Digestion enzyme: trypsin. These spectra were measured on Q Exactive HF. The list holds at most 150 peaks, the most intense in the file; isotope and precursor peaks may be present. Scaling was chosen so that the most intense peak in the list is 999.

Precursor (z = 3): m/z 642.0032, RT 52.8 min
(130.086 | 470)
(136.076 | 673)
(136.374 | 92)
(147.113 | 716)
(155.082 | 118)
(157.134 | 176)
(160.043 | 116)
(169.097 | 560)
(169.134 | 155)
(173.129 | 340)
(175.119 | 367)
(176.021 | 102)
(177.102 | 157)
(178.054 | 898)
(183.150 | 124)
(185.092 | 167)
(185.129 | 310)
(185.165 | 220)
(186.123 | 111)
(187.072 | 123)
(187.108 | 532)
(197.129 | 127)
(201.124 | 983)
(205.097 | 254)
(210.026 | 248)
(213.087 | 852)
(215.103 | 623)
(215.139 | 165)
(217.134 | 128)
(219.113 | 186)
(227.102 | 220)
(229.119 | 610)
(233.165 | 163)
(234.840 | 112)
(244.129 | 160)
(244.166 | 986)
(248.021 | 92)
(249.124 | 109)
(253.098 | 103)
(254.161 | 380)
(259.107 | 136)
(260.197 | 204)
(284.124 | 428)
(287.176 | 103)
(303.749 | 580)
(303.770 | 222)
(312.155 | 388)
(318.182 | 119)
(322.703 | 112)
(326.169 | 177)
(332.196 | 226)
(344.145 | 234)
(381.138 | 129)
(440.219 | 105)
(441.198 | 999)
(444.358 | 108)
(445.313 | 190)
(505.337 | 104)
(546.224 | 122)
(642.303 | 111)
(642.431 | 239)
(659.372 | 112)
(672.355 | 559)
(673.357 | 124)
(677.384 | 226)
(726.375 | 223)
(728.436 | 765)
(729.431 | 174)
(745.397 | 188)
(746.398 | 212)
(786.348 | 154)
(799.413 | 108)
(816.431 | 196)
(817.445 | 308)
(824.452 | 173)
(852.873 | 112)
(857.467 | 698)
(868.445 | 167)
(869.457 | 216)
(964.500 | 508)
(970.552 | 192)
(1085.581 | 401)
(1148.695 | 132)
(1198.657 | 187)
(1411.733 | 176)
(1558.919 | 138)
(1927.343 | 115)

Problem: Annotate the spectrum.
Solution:
| m/z | ion |
|---|---|
| 147.11 | y1 +K |
| 260.20 | y2 +L |
| 445.31 | y4 +GK |
| 728.44 | y7 +GPE |
| 857.47 | y8 +E |
| 970.55 | y9 +I |
| 1085.58 | y10 +D |
| 1198.66 | y11 +L |
| 215.10 | b2 +VD |
| 130.09 | y1-NH3 |
| 187.11 | a2 |
| 284.12 | internal DAP |
| 326.17 | internal PDL |
| 344.15 | internal DID |
| 441.20 | internal PDLD |

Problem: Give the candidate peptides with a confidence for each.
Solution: VDIDAPDLDIEGPEGKLK [99%]

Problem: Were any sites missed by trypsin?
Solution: 1 found, after K16.

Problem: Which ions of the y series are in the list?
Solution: y1, y2, y4, y7, y8, y9, y10 and y11.

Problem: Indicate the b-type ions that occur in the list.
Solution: b2.

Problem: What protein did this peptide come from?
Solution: AHNAK nucleoprotein (AHNAK, A0A3Q2HJF2), residues 1748 to 1765.